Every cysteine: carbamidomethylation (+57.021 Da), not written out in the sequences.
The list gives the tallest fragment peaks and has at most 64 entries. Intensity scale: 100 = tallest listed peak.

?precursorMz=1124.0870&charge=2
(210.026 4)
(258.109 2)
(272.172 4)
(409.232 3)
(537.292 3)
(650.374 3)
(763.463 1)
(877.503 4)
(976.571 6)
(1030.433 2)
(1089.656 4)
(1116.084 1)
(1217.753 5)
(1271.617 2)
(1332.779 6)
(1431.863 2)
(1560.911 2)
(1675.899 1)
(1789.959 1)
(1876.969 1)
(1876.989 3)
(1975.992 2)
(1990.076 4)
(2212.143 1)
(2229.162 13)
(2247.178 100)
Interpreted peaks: 258.109 is b3 | 272.172 is y2 | 409.232 is y3 | 537.292 is y4 | 650.374 is y5 | 763.463 is y6 | 877.503 is y7 | 976.571 is y8 | 1030.433 is b10 | 1089.656 is y9 | 1217.753 is y10 | 1271.617 is b12 | 1332.779 is y11 | 1789.959 is y15 | 1876.989 is y16 | 1990.076 is y17 | 2247.178 is precursor
Interpretation: AGELSNDEVDKIVNIIQHPR (0.99)
Calculated mass: 2246.1655 Da; Explained intensity: 85%; Backbone bonds with an ion: 13 of 19; Source protein: Ribosomal protein S13p/S18e, putative (ACA1_034540, L8HAU5); Observed mass: 2246.159 Da

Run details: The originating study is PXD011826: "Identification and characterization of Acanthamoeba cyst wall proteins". Origin (species): Acanthamoeba castellanii str. Neff. Protease used: trypsin.